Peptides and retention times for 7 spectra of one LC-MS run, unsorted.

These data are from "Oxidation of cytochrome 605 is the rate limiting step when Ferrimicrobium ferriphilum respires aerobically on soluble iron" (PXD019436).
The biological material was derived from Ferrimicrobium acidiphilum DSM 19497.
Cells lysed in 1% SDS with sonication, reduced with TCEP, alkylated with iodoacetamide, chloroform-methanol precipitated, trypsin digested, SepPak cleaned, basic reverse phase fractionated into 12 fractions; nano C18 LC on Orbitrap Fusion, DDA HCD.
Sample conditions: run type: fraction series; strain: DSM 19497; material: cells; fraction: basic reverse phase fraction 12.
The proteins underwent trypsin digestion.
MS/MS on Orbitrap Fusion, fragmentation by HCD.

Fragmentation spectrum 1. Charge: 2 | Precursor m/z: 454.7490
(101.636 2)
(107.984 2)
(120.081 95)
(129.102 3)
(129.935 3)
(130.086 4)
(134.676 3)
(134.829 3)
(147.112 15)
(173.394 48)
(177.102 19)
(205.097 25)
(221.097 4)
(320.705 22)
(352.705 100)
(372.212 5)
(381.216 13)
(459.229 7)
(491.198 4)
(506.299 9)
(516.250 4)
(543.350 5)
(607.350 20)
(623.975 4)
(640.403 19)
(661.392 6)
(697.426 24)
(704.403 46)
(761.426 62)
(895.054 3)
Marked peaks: 147.11 y1 +K, 506.30 y4 +M[+15.9949]LV, 607.35 y5 +T, 704.40 y6 +P, 352.71 y6^2+, 761.43 y7 +G, 381.22 y7^2+, 205.10 b2 +FG, 129.10 y1-H2O, 130.09 y1-NH3, 543.35 y5-CH4SO, 640.40 y6-CH4SO, 320.71 y6-CH4SO^2+, 697.43 y7-CH4SO, 372.21 y7-H2O^2+, 177.10 a2, 459.23 int. PTM[+15.9949]L, 120.08 immonium F
What it could be:
  FGPTM[+15.9949]LVK (near certain, 99%)
Elution time: 45.9 minutes

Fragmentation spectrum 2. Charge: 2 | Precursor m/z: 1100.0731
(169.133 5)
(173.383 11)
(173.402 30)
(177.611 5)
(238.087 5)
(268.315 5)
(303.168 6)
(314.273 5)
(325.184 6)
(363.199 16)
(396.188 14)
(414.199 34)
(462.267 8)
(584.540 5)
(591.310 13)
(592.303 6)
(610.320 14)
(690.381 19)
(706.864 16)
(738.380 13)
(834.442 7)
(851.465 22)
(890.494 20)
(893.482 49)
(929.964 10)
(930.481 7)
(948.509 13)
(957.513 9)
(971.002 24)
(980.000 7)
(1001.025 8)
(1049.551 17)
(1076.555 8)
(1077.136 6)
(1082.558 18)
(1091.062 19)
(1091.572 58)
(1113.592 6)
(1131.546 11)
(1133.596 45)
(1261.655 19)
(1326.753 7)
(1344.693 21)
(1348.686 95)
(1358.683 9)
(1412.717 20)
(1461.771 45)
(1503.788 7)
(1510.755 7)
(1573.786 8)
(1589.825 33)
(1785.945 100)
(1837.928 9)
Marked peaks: 363.20 y3 +TSR, 462.27 y4 +V, 591.31 y5 +E, 690.38 y6 +V, 890.49 y8 +SI, 1133.60 y10 +GW, 1261.66 y11 +Q, 1348.69 y12 +S, 1461.77 y13 +I, 1589.83 y14 +Q, 1785.95 y16 +PV, 893.48 y16^2+, 957.51 y17^2+ +Q, 1001.03 y18^2+ +S, 1049.55 y19^2+ +P, 414.20 b4, 610.32 b6 +PV, 738.38 b7 +Q, 851.47 b8 +I, 948.51 y17-H2O^2+, 396.19 b4-H2O, 834.44 b8-NH3, 1091.06 parent-H2O^2+, 1091.57 parent-NH3^2+
What it could be:
  TPSQPVQISQGWSIVEVTSR (near certain, 99%)
Elution time: 52.8 minutes

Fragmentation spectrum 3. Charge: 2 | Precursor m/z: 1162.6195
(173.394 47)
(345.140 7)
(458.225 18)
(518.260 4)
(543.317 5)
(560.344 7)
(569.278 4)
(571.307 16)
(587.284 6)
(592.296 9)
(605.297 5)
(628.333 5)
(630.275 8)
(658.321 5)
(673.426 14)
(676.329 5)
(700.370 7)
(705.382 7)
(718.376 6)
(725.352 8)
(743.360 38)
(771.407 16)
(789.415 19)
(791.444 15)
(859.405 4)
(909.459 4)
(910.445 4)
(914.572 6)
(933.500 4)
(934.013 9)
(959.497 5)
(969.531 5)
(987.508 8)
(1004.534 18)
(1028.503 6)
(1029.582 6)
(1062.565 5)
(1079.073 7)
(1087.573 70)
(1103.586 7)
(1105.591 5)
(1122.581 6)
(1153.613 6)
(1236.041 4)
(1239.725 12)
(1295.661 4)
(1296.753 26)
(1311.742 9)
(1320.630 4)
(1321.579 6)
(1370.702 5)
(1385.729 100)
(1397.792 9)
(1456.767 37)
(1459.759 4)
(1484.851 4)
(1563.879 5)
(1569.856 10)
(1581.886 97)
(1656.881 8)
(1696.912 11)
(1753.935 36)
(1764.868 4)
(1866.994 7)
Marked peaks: 560.34 y5, 673.43 y6 +L, 914.57 y9 +AAV, 1029.58 y10 +D, 1239.73 y12 +PL, 1296.75 y13 +G, 1397.79 y14 +T, 1484.85 y15 +S, 1581.89 y16 +P, 791.44 y16^2+, 1696.91 y17 +D, 1753.94 y18 +G, 1866.99 y19 +L, 934.01 y19^2+, 969.53 y20^2+ +A, 1062.57 y22^2+ +GE, 458.23 b5, 571.31 b6 +L, 628.33 b7 +G, 743.36 b8 +D, 1028.50 b11 +PST, 1295.66 b14 +GPL, 1764.87 b19, 543.32 y5-NH3, 1563.88 y16-H2O, 725.35 b8-H2O, 1153.61 parent-H2O^2+, 345.14 int. SGEA
What it could be:
  ISGEALGDPSTGPLDAAVLTQLAK (near certain, 99%)
Elution time: 56.9 minutes

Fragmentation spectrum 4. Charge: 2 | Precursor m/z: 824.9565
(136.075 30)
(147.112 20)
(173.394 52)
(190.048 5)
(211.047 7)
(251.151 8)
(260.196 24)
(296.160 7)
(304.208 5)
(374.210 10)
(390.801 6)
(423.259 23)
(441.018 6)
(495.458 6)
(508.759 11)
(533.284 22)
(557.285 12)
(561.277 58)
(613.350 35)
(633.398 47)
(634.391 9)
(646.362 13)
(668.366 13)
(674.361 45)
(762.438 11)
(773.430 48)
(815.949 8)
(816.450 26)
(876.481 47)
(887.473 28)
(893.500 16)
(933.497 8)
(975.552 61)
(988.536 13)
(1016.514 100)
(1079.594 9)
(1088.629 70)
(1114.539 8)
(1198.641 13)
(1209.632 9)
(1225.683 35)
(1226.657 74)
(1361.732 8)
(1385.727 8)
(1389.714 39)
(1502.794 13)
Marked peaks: 147.11 y1 +K, 260.20 y2 +L, 423.26 y3 +Y, 633.40 y5 +PL, 762.44 y6 +E, 876.48 y7 +N, 975.55 y8 +V, 1088.63 y9 +L, 1225.68 y10 +H, 613.35 y10^2+, 296.16 b3 +[-17.0265]-QAL, 561.28 b5 +QH, 674.36 b6 +L, 773.43 b7 +V, 887.47 b8 +N, 1016.51 b9 +E, 508.76 b9^2+, 557.29 b10^2+ +P, 1226.66 b11 +L, 1389.71 b12 +Y, 1502.79 b13 +L, 668.37 y11-H2O^2+, 1209.63 b11-NH3, 533.28 a5, 646.36 a6, 815.95 parent-H2O^2+, 816.45 parent-NH3^2+, 251.15 int. HL, 374.21 int. PLY, 136.08 immonium Y
What it could be:
  [-17.0265]-QALQHLVNEPLYLK (near certain, 99%)
Elution time: 57.0 minutes

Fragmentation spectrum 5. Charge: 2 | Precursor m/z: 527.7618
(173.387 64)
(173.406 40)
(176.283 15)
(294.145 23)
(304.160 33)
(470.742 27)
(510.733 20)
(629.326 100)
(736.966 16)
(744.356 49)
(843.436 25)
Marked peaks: 304.16 y2 +ER, 629.33 y5 +PLD, 744.36 y6 +D, 843.44 y7 +V, 470.74 y8^2+ +P, 294.15 b3-NH3
What it could be:
  NPVDPLDER (near certain, 99%)
Elution time: 24.9 minutes

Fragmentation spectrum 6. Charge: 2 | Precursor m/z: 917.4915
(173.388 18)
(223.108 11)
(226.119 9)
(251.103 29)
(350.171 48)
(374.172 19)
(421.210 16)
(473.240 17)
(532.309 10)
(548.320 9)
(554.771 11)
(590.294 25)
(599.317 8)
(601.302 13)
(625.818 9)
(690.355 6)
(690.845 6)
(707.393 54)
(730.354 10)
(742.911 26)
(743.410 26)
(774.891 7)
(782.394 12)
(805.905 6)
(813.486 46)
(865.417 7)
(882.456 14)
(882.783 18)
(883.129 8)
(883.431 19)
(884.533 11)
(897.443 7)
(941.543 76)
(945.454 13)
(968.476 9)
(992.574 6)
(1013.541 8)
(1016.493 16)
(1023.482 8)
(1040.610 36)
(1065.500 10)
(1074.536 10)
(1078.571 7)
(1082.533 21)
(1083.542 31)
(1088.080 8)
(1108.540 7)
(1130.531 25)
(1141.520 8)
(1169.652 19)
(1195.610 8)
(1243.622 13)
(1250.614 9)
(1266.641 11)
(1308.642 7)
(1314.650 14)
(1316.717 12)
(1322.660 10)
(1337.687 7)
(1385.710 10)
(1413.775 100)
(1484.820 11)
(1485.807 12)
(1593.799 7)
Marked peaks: 532.31 y6, 813.49 y9 +PIA, 941.54 y11 +GA, 1040.61 y12 +V, 1169.65 y13 +E, 1316.72 y14 +F, 1413.78 y15 +P, 707.39 y15^2+, 1484.82 y16 +A, 742.91 y16^2+, 251.10 b2 +SY, 350.17 b3 +V, 421.21 b4 +A, 223.11 a2, 226.12 int. GAP, 374.17 int. PFE, 473.24 int. PFEV, 601.30 int. PFEVGA, 743.41 y16^2+ M+1
What it could be:
  SYVAPFEVGAPIASAGIGK (near certain, 99%)
Elution time: 54.1 minutes

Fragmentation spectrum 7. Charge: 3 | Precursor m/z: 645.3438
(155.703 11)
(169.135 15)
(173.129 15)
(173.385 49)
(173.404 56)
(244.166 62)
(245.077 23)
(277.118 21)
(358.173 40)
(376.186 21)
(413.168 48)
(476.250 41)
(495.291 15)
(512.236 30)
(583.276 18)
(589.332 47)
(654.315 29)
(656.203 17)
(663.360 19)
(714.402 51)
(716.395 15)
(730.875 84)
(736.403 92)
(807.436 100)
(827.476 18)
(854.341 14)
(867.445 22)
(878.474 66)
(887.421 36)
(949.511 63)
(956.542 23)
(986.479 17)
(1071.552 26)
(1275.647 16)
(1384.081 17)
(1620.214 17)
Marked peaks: 244.17 y2 +PK, 714.40 y6, 827.48 y7 +L, 956.54 y8 +E, 1071.55 y9 +D, 1275.65 y11 +GF, 867.45 y15^2+, 716.40 b7, 173.13 a2
What it could be:
  VTPVVYGFDELDELIPK (near certain, 99%)
Likely also present: EFVVPGEEVAAAFLDVSR (3+), giving 277.12 b2, 376.19 b3, 589.33 y5, 807.44 y7, 878.47 y8, 949.51 y9, 986.48 b9
Elution time: 61.7 minutes